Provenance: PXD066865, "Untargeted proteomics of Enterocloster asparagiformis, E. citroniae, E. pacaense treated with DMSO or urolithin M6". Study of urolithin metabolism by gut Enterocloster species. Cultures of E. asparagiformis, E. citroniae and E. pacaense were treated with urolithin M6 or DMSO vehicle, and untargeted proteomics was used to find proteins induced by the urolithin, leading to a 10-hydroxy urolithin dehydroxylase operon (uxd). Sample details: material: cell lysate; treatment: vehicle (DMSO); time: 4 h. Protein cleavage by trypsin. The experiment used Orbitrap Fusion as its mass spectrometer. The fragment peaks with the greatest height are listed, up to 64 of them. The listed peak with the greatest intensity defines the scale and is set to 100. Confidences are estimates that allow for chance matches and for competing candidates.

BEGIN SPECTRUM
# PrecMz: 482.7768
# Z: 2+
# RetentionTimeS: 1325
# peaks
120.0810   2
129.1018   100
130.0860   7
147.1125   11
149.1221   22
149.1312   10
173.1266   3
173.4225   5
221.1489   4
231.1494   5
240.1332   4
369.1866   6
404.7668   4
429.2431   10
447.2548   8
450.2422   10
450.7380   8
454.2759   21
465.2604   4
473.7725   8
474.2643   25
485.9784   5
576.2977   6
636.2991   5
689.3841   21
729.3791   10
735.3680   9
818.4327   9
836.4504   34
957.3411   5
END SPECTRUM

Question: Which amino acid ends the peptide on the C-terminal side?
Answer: Lysine, written K.

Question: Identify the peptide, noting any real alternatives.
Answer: KFLEKGDK [0.99]

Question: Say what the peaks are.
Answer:
129.1018  y1-18
836.4504  y7
474.2643  precursor-17^2+
689.3841  y6
147.1125  y1
429.2431  y4-18
818.4327  b7
447.2548  y4
473.7725  precursor-18^2+
130.0860  y1-17
576.2977  y5
120.0810  immonium F

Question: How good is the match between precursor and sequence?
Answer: With a calculated m/z of 482.7767, the error comes to +0.1 ppm.

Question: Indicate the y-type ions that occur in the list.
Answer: y1, y4, y5, y6 and y7.

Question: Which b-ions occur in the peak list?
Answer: b7.